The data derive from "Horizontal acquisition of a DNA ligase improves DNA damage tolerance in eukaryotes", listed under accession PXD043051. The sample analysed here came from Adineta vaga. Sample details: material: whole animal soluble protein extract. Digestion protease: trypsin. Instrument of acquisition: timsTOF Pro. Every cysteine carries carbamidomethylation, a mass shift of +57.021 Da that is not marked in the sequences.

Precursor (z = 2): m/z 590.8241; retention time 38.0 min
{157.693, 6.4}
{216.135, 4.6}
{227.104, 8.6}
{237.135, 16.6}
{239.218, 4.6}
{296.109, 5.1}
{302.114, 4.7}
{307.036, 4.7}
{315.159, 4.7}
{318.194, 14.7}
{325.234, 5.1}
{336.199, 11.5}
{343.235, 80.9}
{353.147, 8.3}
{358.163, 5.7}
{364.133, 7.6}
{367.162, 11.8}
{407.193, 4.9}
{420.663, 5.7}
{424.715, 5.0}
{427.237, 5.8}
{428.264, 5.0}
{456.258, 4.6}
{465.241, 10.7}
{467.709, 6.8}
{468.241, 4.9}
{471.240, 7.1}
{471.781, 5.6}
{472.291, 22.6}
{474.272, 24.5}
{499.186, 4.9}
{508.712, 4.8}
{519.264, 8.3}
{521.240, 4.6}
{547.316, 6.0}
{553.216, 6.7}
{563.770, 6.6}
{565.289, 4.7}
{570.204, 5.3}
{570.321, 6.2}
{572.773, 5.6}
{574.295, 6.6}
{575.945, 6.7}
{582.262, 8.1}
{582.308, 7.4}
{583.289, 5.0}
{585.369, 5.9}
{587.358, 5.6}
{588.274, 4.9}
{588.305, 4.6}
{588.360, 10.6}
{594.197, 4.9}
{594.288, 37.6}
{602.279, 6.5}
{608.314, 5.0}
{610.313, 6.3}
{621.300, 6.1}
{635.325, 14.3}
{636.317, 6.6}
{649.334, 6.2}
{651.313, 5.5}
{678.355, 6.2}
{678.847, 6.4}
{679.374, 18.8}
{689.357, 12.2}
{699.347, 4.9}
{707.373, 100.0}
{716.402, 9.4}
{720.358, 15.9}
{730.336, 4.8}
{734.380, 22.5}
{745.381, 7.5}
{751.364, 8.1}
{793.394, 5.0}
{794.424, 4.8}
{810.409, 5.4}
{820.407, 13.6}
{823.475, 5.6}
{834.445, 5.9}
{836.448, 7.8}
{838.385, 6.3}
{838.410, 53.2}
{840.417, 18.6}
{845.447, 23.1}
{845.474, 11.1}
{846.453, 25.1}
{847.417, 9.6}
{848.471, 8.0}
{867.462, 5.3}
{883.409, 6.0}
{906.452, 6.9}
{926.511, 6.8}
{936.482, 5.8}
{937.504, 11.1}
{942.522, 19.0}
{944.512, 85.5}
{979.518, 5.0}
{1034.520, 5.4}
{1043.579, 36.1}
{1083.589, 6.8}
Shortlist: {"HVVEELMPVK": "99%"}
Precursor error: +1.2 ppm; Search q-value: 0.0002; Measured neutral mass: 1179.634 Da; Order taken from the database: none
Annotation:
b2: 237.135
b3-H2O: 318.194
b3: 336.199
y3: 343.235
int(VEE): 358.163
b4: 465.241
b8++: 468.241
y4: 474.272
parent-NH3++: 582.308
y5: 587.358
b5: 594.288
a6: 679.374
b6-H2O: 689.357
b6: 707.373
y6: 716.402
b7-H2O: 820.407
b7: 838.410
y7: 845.447
y7 isotope: 846.453
y8-H2O: 926.511
y8: 944.512
b9: 1034.520
y9: 1043.579